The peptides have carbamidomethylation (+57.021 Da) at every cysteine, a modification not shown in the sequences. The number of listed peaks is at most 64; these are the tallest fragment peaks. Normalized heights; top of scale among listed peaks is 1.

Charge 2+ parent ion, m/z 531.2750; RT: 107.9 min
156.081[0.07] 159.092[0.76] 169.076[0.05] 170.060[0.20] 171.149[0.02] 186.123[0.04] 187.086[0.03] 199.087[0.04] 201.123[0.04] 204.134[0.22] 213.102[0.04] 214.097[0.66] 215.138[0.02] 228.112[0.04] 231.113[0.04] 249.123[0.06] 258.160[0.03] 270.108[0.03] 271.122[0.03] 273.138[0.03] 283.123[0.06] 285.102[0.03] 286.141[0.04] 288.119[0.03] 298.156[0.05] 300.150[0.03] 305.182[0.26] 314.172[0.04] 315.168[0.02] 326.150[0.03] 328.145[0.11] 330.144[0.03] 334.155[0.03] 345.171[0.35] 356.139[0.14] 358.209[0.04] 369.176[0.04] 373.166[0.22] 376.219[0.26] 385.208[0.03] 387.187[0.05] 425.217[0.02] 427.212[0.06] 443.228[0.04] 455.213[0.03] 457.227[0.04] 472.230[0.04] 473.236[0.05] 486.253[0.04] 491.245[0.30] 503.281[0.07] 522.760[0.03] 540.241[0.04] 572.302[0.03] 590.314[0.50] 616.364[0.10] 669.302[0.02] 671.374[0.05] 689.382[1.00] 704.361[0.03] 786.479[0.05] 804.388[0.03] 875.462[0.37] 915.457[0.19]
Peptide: WWVVDATGK (firm)
Precursor error: +1.2 ppm; Bond coverage: 7 of 8; From protein: Large ribosomal subunit protein uL13 (rplM, O67722); Organism: Aquifex aeolicus; Measured neutral mass: 1060.535 Da; Residues whose order the peaks leave open: G8-K9
Matched peaks:
mz,ion
689.382,y_7
159.092,imm W
590.314,y_6
875.462,y_8
345.171,a_2
491.245,y_5
376.219,y_4
305.182,y_3
204.134,y_2
373.166,b_2
671.374,y_7-H2O
387.187,int VDAT
473.236,y_5-H2O
314.172,int VVD
358.209,y_4-H2O
186.123,y_2-H2O
286.141,int VDA
472.230,b_3
385.208,int VVDA
270.108,int DAT-H2O
288.119,int DAT
522.760,parent-NH3^2
572.302,y_6-H2O

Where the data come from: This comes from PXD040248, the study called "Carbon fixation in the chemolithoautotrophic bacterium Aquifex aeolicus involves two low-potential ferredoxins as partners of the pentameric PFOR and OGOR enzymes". The sample was prepared from Aquifex aeolicus. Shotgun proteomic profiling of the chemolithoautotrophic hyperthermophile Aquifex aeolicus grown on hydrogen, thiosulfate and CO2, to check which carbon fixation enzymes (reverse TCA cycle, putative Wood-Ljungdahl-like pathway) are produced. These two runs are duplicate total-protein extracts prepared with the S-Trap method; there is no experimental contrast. Conditions of this sample: strain: VF5; material: cells; medium: SME mineral medium with thiosulfate under H2/CO2; time: late exponential phase; extract: total protein extract (5% SDS), S-Trap digestion. Cleavage enzyme: trypsin. MS instrument: Q Exactive | fragmentation: HCD.